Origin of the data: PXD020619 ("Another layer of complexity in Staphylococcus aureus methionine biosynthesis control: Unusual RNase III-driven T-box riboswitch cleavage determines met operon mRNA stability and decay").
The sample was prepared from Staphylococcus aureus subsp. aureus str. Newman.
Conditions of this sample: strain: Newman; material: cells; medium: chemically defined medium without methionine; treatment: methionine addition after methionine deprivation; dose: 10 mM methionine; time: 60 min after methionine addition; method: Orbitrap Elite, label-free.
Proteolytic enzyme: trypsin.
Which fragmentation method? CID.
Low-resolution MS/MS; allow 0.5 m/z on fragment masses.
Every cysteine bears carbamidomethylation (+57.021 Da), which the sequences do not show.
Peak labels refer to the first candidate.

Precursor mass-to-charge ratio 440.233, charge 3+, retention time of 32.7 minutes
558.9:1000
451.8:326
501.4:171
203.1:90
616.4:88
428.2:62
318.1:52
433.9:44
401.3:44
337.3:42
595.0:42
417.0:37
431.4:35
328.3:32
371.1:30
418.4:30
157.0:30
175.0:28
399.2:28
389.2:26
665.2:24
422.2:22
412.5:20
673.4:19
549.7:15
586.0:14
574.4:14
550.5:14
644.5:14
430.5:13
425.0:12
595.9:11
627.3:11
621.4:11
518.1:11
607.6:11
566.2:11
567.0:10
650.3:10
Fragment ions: y6^2+ at 337.3; y7^2+ +K at 401.3; y8^2+ +T at 451.8; y9^2+ +V at 501.4; y10^2+ +D at 558.9; y11^2+ +D at 616.4; b2 +SD at 203.1; b3 +D at 318.1; b4 +V at 417.0; b4-H2O at 399.2; a2 at 175.0
Leading candidate: SDDVTKVQEAVK
Reliability: 99%
Other contenders: n/a
Modified residues: none | Elemental formula: C55H95N15O22 | Calculated mass: 1317.6776 Da | Bond coverage: 6 of 11 | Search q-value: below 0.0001 | Protein match: Phosphate acetyltransferase (pta, P65862) | Neutral mass: 1317.677 Da